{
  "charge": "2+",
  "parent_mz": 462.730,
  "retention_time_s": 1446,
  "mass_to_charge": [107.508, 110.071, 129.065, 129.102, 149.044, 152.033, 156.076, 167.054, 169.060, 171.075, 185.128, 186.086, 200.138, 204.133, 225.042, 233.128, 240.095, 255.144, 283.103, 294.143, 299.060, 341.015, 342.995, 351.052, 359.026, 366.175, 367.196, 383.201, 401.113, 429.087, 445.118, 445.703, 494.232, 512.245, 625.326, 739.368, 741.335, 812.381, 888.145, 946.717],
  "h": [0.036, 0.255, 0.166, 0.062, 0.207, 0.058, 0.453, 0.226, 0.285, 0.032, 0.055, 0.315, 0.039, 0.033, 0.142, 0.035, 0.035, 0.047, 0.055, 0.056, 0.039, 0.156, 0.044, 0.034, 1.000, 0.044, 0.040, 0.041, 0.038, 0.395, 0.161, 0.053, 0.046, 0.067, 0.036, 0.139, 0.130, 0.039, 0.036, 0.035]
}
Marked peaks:
110.071,H immonium
156.076,y1
169.060,b2-17
186.086,b2
255.144,y2
283.103,b3-17
366.175,y3-17
383.201,y3
494.232,y4-18
512.245,y4
625.326,y5
739.368,y6
Match: GQNLEQVH (confidence 99%)
Chemical formula: C38H61N13O14 | Calculated mass: 923.4461 Da | Explained intensity: 35% | Backbone bonds with an ion: 6 of 7 | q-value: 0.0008 | From protein: BMA-MYO-3 (Bma-myo-3, A0A1P6BIP7) | Position in protein: 418-425 | Species: Brugia malayi | Measured neutral mass: 923.445 Da | Specificity: one end was not made by the enzyme | Stretches of unproven order: G1-Q2

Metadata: Source organism: Brugia malayi. The sample: material: whole worms; time: adult female; treatment: PNGase F deglycosylation in 18O water; extract: total tryptic peptides (no enrichment). Protease used: trypsin. Run on Q Exactive, fragmented with HCD.